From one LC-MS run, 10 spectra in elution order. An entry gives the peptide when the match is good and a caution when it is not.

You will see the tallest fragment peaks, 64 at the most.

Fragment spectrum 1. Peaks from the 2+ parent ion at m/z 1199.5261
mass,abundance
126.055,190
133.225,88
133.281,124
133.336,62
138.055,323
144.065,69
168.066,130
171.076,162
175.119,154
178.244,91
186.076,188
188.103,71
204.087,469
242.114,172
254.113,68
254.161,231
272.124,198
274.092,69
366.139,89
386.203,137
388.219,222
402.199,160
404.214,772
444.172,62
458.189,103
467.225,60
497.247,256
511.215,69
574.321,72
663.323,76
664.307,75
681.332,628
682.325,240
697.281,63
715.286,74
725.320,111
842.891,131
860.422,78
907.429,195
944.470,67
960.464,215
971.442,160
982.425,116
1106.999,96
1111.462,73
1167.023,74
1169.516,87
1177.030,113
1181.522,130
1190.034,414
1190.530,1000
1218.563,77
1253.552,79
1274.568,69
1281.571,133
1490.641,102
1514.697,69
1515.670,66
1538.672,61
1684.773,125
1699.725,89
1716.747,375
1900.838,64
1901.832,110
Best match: RPGGEPSPEGTTGQSYN(+0.98)QYSQ(+0.98)R
How sure: possible
Other possibilities: RPGGEPSPEGTTGQSYN(+0.98)Q(+0.98)YSQR, unlikely; RPGGEPSPEGTTGQSYN(+0.98)QYSQR selected as M+1, unlikely
Annotation under the best match:
1190.530,precursor-H2O++
681.332,b7+
1716.747,b17+
497.247,b5+
254.161,b2+
907.429,b9+
175.119,y1+
1901.832,y17+
1699.725,b17-NH3+
663.323,b7-H2O+
664.307,b7-NH3+

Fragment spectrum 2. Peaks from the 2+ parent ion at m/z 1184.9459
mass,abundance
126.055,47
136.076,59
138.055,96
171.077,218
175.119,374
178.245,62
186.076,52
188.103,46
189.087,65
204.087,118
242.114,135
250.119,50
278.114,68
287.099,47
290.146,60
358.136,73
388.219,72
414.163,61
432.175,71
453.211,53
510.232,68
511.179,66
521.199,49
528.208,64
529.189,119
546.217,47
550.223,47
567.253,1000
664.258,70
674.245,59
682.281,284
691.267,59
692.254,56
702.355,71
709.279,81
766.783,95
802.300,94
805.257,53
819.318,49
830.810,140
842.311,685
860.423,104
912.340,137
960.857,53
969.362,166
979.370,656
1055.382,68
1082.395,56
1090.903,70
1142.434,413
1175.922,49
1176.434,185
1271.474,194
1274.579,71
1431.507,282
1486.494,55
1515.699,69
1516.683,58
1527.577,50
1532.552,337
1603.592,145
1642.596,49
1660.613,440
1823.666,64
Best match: TSAGDNYGATC(+57.02)EYHC(+57.02)DGGYDR
How sure: confident
Other possibilities: nothing close
From protein: Sushi repeat-containing protein SRPX2 (SRPX2, O60687) | Position in protein: 278-298 | Residues the ladder does not order: T1-S2, G4-D5
Annotation:
567.253,y5+
842.311,y7+
979.370,y8+
1660.613,y14+
1142.434,y9+
175.119,y1+
1532.552,y12+
682.281,y6+
1431.507,y11+
171.077,b2-H2O+
1271.474,y10+
1176.434,precursor-NH3++
969.362,y16++
1603.592,y13+
830.810,y14++
912.340,y15++
242.114,b3-H2O+
529.189,b6-NH3+
766.783,y12++
802.300,y13++
709.279,b7+
358.136,internal AGDN
432.175,b5+
1090.903,y19++
1055.382,y18++
278.114,internal NY
510.232,y4+
189.087,b2+
1823.666,y15+
528.208,b6-H2O+
414.163,b5-H2O+
290.146,y2+
691.267,b7-H2O+
136.076,Y immonium
1082.395,y19-NH3++
692.254,b7-NH3+
960.857,y16-NH3++
453.211,y3+
1527.577,b14+
250.119,internal NY-CO
1642.596,y14-H2O+
287.099,internal GDN
550.223,y5-NH3+
546.217,b6+

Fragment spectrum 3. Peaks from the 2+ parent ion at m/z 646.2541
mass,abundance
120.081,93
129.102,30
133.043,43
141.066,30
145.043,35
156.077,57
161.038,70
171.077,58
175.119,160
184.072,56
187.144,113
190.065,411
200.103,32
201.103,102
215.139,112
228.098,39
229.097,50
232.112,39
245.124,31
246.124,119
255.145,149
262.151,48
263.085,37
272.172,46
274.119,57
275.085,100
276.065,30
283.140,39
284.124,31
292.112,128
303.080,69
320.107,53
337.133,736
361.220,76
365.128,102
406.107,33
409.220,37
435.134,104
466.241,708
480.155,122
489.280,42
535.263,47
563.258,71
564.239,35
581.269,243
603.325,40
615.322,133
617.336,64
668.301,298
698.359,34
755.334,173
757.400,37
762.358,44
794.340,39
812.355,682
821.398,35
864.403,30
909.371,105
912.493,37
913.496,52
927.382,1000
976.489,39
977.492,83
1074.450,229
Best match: (+57.02)-C(+57.02)FDGSSDGFSR
How sure: likely
Other possibilities: nothing close
Annotation:
927.382,y9+
337.133,a2+
466.241,y4+
812.355,y8+
190.065,a1+
668.301,y6+
581.269,y5+
1074.450,y10+
755.334,y7+
175.119,y1+
480.155,b3+
909.371,y9-H2O+
365.128,b2+
120.081,F immonium
563.258,y5-H2O+
262.151,y2+
133.043,C(cam) immonium
794.340,y8-H2O+
409.220,y3+
564.239,y5-NH3+
245.124,y2-NH3+

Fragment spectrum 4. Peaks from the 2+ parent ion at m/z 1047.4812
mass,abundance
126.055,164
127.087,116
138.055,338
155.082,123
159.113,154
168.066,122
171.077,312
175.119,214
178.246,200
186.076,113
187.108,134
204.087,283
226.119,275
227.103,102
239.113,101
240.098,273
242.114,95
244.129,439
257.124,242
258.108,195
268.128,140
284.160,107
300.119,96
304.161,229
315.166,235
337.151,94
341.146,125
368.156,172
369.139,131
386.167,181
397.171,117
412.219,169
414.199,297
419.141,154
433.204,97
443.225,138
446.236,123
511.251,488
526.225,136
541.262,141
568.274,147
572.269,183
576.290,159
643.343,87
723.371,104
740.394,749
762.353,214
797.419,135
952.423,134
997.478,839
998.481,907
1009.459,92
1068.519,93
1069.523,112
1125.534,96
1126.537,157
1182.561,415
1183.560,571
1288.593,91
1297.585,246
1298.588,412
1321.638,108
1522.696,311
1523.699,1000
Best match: SVQQEPQN(+0.98)GGAPC(+57.02)PPLEER
How sure: possible
Other possibilities: nothing close
Annotation:
998.481,y8+ isotope
997.478,y8+
740.394,y6+
1183.560,y11+ isotope
1182.561,y11+
1522.696,y14+
226.119,internal GAP
1297.585,y12+
315.166,b3+
304.161,y2+
175.119,y1+
572.269,b5+
386.167,internal QQE
368.156,internal QQE-H2O
159.113,a2+
443.225,b4+
526.225,internal PQN(+0.98)GGA
187.108,b2+
341.146,internal PQN(+0.98)
1069.523,y9+ isotope
723.371,y6-NH3+
433.204,y3+
1125.534,y10+
1068.519,y9+
643.343,y5+

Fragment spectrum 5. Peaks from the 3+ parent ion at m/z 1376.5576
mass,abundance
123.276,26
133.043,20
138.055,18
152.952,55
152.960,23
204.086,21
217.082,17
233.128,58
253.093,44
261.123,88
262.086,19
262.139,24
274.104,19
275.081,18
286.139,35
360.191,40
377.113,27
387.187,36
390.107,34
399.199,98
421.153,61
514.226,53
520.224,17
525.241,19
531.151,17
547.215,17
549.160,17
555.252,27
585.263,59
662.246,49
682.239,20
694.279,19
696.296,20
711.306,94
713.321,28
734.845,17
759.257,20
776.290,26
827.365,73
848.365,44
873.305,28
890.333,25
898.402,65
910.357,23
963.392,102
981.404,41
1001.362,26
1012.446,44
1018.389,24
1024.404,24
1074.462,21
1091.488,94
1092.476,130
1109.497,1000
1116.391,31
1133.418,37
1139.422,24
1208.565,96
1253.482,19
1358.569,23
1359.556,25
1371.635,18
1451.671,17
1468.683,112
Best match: IGDTC(+57.02)DNNQDIDEDGHQN(+0.98)NLDNC(+57.02)PYVPNANQADHDK selected as M+1
How sure: possible
Other possibilities: IGDTC(+57.02)DNNQDIDEDGHQ(+0.98)NNLDNC(+57.02)PYVPNANQADHDK selected as M+1, unlikely; IGDTC(+57.02)DNNQDIDEDGHQN(+0.98)N(+0.98)LDNC(+57.02)PYVPNANQADHDK, unlikely; IGDTC(+57.02)DNNQDIDEDGHQN(+0.98)NLDN(+0.98)C(+57.02)PYVPNANQADHDK, unlikely
Annotation under the best match:
1109.497,y10+
1092.476,y10-NH3+
1468.683,y13+
399.199,y3+
1208.565,y11+
1091.488,y10-H2O+
261.123,internal PY
827.365,y7+
898.402,y8+
421.153,internal C(+57.02)PY
585.263,y5+
233.128,internal PY-CO
514.226,y4+
662.246,b6+
1012.446,y9+
253.093,internal DH
360.191,internal PYV
1133.418,b10+
387.187,b4+
286.139,b3+
390.107,internal C(+57.02)DN
1116.391,b10-NH3+
713.321,y6+
873.305,b8-NH3+
555.252,y10++
377.113,internal DTC(+57.02)
776.290,b7+
1001.362,b9-NH3+
890.333,b8+
1018.389,b9+
262.139,y2+
133.043,C(cam) immonium
696.296,y6-NH3+
759.257,b7-NH3+
274.104,internal GDT
525.241,internal PNANQ
262.086,internal TC(+57.02)
1371.635,y12+
275.081,internal NC(+57.02)
217.082,internal DT
520.224,internal C(+57.02)PYV
547.215,b5+
734.845,y13++

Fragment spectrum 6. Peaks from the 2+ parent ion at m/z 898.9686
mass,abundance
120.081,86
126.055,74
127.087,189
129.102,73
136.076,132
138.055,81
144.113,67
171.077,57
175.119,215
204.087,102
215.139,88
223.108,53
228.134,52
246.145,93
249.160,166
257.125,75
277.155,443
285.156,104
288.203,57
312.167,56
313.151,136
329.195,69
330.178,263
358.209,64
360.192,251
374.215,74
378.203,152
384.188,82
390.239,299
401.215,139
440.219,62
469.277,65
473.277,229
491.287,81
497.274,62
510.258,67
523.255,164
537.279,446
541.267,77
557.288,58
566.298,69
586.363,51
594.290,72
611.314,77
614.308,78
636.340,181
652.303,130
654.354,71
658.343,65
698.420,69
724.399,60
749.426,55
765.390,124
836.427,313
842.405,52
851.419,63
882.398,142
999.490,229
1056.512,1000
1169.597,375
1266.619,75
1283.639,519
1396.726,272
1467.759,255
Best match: TGK(+43.01)ALNLGYALDYAQR
How sure: probable
Other possibilities: (+43.01)-TGKALNLGYALDYAQR, unlikely
The peaks do not settle the modification site.
From protein: Collagen alpha-3(VI) chain (COL6A3, P12111) | Position in protein: 910-925 | Residues the ladder does not order: T1-K3, A14-Q15
Annotation under the best match:
1056.512,y9+
1283.639,y11+
537.279,y4+
1169.597,y10+
836.427,y7+
1396.726,y12+
330.178,b3+
1467.759,y13+
999.490,y8+
175.119,y1+
401.215,b4+
313.151,b3-NH3+
136.076,Y immonium
652.303,y5+
765.390,y6+
285.156,internal NLG
384.188,b4-NH3+
611.314,b6-NH3+
1266.619,y11-NH3+
374.215,y3+
497.274,b5-NH3+
724.399,b7-NH3+
312.167,b3-H2O+
228.134,internal LN

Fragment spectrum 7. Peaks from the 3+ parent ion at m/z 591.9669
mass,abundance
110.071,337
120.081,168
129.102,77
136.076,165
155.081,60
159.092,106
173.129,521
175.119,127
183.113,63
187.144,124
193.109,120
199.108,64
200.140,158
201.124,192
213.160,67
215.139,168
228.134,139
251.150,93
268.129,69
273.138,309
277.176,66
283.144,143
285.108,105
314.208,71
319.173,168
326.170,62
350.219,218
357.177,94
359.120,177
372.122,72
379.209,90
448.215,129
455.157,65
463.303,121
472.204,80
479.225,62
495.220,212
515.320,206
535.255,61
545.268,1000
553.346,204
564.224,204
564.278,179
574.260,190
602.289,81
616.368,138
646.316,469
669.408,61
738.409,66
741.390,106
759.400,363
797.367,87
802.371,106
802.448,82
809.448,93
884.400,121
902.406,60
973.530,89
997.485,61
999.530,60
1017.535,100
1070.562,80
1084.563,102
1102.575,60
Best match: SLN(+0.98)N(+0.98)QIETLLTPEGSR
How sure: possible
Other possibilities: SLNN(+0.98)Q(+0.98)IETLLTPEGSR, unlikely; SLN(+0.98)NQ(+0.98)IETLLTPEGSR, unlikely
The peaks do not settle the modification site.
From protein: Collagen alpha-2(I) chain (COL1A2, P08123) | Position in protein: 1141-1156
Annotation under the best match:
545.268,y5+
173.129,a2+
646.316,y6+
759.400,y7+
273.138,y5++
201.124,b2+
359.120,internal N(+0.98)N(+0.98)Q
319.173,y3+
215.139,internal TL
448.215,y4+
175.119,y1+
187.144,internal TL-CO
884.400,b8-H2O+
741.390,y7-H2O+
1084.563,y10-H2O+
357.177,internal N(+0.98)QI
973.530,y9+
472.204,internal LN(+0.98)N(+0.98)Q
199.108,internal TP
183.113,b2-H2O+
997.485,b9-H2O+
902.406,b8+
1102.575,y10+

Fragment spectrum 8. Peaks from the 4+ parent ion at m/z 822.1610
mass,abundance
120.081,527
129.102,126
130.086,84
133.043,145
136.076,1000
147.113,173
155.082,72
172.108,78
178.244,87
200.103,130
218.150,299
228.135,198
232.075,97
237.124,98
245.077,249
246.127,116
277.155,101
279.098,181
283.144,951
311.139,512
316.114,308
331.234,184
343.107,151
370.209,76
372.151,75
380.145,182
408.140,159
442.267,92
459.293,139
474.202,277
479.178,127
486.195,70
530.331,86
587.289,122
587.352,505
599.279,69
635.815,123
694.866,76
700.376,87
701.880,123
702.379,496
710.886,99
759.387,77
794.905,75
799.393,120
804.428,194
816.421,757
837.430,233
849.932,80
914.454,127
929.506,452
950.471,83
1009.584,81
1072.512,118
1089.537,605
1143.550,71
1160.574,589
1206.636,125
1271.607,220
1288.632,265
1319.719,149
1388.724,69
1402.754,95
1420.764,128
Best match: FYYLIHPTK(+43.01)LTYDEAVQAC(+57.02)LNDGAQIAK
How sure: probable
Other possibilities: nothing close
From protein: Hyaluronan and proteoglycan link protein 1 (HAPLN1, P10915) | Position in protein: 261-288 | Residues the ladder does not order: F1-Y2, P7-K9, Y12-D13, A15-V16
Annotation:
136.076,Y immonium
283.144,a2+
816.421,y8+
1089.537,y10+
1160.574,y11+
120.081,F immonium
311.139,b2+
587.352,y6+
702.379,y7+
929.506,y9+
316.114,internal DEA
218.150,y2+
474.202,b3+
1288.632,y12+
245.077,internal DE
837.430,b6+
1271.607,y12-NH3+
228.135,internal VQ
331.234,y3+
380.145,internal TYD
279.098,internal YD
147.113,y1+
408.140,internal YDE
1319.719,b10+
133.043,C(cam) immonium
459.293,y4+
200.103,internal QA
1420.764,b11+
479.178,internal YDEA
914.454,b14++
129.102,y1-H2O+
1206.636,b9+
635.815,y12-H2O++
701.880,b11-H2O++
587.289,b4+
799.393,y8-NH3+
1072.512,y10-NH3+
277.155,internal YL
710.886,b11++
232.075,internal AC(+57.02)
1402.754,b11-H2O+
442.267,y4-NH3+
700.376,b5+
530.331,y5+
130.086,y1-NH3+
849.932,b13++
172.108,internal QA-CO
370.209,internal PTK(+43.01)
372.151,internal DGAQ
1143.550,y11-NH3+

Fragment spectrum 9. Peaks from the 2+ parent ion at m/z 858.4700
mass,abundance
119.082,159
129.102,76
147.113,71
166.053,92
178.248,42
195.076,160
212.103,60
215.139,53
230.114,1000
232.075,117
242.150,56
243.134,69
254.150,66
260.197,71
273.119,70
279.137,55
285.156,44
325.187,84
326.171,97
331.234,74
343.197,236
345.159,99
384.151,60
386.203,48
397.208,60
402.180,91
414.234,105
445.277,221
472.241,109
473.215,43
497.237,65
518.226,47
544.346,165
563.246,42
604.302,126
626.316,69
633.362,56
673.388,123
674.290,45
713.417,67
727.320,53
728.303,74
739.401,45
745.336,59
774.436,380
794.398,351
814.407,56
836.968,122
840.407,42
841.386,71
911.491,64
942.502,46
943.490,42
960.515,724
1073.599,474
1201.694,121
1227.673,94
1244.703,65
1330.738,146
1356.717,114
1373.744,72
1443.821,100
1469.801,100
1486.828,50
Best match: TQIEK(+43.01)LWTEVNALK
How sure: probable
Other possibilities: nothing close
From protein: C-type lectin domain family 3 member A (CLEC3A, O75596) | Position in protein: 46-59 | Residues the ladder does not order: T1-Q2
Annotation:
230.114,b2+
960.515,y8+
1073.599,y9+
774.436,y7+
343.197,b3+
445.277,y4+
544.346,y5+
673.388,y6+
1356.717,y11-NH3+
472.241,b4+
414.234,internal IEK(+43.01)
1469.801,y12-NH3+
326.171,b3-NH3+
1227.673,y10-NH3+
325.187,b3-H2O+
129.102,y1-H2O+
331.234,y3+
1373.744,y11+
260.197,y2+
147.113,y1+
243.134,internal IE
626.316,b5-NH3+
1244.703,y10+
212.103,b2-H2O+
242.150,internal QI
215.139,internal IE-CO
1486.828,y12+
942.502,b7+
739.401,b6-NH3+
285.156,internal VNA
943.490,y8-NH3+

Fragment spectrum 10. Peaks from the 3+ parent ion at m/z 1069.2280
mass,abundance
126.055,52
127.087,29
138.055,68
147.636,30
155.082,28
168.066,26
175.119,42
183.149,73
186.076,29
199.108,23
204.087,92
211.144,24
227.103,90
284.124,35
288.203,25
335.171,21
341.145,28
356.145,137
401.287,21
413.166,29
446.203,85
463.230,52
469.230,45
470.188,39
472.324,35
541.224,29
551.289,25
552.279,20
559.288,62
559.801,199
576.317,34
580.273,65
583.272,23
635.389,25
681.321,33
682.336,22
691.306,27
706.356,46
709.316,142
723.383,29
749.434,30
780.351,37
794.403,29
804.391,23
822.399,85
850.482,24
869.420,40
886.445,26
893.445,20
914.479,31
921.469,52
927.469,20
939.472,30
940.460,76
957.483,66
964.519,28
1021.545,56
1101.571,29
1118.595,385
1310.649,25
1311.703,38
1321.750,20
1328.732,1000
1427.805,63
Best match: QYK(+43.01)LFYAPAAGGPEELVPIPGNTNYAILR
How sure: likely
Other possibilities: (+43.01)-QYKLFYAPAAGGPEELVPIPGNTNYAILR, unlikely
The peaks do not settle the modification site.
From protein: Collagen alpha-1(XII) chain (COL12A1, Q99715) | Position in protein: 1873-1901
Annotation under the best match:
1328.732,y12+
1118.595,y10+
559.801,y10++
356.145,internal PEE
227.103,internal PE
446.203,b3-NH3+
940.460,b7-NH3+
183.149,internal PI-CO
957.483,b7+
1427.805,y13+
559.288,b4-NH3+
1021.545,y9+
463.230,b3+
706.356,b5-NH3+
469.230,internal PEEL
175.119,y1+
869.420,b6-NH3+
1311.703,y12-NH3+
284.124,internal GPE
472.324,y4+
576.317,b4+
939.472,b17++
749.434,y6+
127.087,internal GP-CO
1101.571,y10-NH3+
413.166,internal GPEE
723.383,b5+
341.145,internal GGPE
964.519,y8+
155.082,internal GP
886.445,b6+
1310.649,b12+
288.203,y2+
635.389,y5+
551.289,y10-NH3++
211.144,internal PI
850.482,y7+
199.108,internal PE-CO
335.171,internal YK(+43.01)
401.287,y3+

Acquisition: Organism of origin: Homo sapiens. Conditions of this sample: material: intervertebral disc; extract: 4M guanidine hydrochloride extract, tryptic peptides; fraction: high pH reversed-phase fraction 2. Protein cleavage by trypsin. MS/MS on Orbitrap Fusion Lumos, fragmentation by HCD.